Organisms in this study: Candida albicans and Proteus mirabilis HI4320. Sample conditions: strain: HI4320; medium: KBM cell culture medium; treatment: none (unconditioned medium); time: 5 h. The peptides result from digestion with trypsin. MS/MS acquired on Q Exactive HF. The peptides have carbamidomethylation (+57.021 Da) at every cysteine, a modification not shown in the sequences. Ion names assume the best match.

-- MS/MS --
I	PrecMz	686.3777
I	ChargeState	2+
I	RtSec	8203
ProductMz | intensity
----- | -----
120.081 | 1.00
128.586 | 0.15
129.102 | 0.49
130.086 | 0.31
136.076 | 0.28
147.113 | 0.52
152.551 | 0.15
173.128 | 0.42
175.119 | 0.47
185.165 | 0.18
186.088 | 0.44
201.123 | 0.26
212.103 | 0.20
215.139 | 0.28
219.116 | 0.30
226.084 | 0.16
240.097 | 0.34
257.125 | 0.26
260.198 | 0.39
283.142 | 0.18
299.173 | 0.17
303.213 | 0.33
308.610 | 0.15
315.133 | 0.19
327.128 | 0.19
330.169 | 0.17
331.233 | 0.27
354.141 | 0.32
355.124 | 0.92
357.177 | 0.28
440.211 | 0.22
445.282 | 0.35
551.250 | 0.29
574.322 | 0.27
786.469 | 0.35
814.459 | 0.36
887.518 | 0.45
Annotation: 147.11 -> y1+, 260.20 -> y2+, 331.23 -> y3+, 445.28 -> y4+, 574.32 -> y5+, 786.47 -> y7+, 887.52 -> y8+, 186.09 -> b2+, 257.13 -> b3+, 129.10 -> y1-H2O+, 130.09 -> y1-NH3+, 240.10 -> b3-NH3+, 354.14 -> b4-H2O+, 355.12 -> b4-NH3+, 173.13 -> int TV-CO, 201.12 -> int TV, 215.14 -> int LT, 299.17 -> int NAL, 315.13 -> int ENA, 330.17 -> int DLT, 357.18 -> int LEN
Peptide matches: {"QGADLTVLENALK": "99%"}
Modifications: none
Chemical formula: C59H102N16O21
Mass error: +0.2 ppm
Share of listed intensity explained: 62%
From protein: tRNA-dihydrouridine(20/20a) synthase (dusA, B4EYI4)
Residues: 327-339
Protein's organism: Proteus mirabilis
Observed mass: 1370.741 Da
Order taken from the database: Q1-G2, D4-L5, V7-L8